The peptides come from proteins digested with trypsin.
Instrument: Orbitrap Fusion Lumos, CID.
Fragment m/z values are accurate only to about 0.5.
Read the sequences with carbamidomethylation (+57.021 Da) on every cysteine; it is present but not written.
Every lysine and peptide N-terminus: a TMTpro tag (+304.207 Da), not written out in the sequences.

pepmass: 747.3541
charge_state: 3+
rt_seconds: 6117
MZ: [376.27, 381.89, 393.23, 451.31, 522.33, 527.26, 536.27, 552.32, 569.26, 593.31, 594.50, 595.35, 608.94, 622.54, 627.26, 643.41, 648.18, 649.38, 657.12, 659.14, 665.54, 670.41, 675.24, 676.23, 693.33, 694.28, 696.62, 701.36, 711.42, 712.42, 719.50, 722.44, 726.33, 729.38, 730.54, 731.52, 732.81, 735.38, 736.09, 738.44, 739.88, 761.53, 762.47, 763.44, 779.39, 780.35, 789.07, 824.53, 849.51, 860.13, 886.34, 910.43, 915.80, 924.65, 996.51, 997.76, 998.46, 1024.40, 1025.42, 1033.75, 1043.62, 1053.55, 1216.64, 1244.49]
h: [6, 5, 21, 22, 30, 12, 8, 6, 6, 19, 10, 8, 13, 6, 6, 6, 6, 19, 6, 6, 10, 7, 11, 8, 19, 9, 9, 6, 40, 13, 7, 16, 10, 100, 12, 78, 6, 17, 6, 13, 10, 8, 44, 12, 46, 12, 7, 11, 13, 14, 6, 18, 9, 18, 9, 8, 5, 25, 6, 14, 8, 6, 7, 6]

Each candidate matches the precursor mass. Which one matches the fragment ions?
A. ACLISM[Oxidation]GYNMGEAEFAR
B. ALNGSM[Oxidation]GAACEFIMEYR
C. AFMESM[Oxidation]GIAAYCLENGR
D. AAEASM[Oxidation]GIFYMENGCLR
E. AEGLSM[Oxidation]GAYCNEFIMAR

A, i.e. ACLISM[Oxidation]GYNMGEAEFAR. Matched b and y ions per candidate: 20 for A, 2 for B, 4 for C, 2 for D and 4 for E.

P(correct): 99%
Interpreted peaks:
- 393.23: y3
- 522.33: y4
- 593.31: y5
- 722.44: y6
- 779.39: y7
- 910.43: y8
- 1024.40: y9
- 1244.49: y11
- 696.62: y12²⁺
- 739.88: y13²⁺
- 376.27: b1
- 536.27: b2
- 649.38: b3
- 762.47: b4
- 849.51: b5
- 996.51: b6
- 1053.55: b7
- 1216.64: b8
- 608.94: b8²⁺
- 731.52: b10²⁺
- 824.53: b12²⁺
- 860.13: b13²⁺
- 924.65: b14²⁺
- 1033.75: b16²⁺
- 763.44: b4 iso1
- 780.35: y7 iso1
- 1025.42: y9 iso1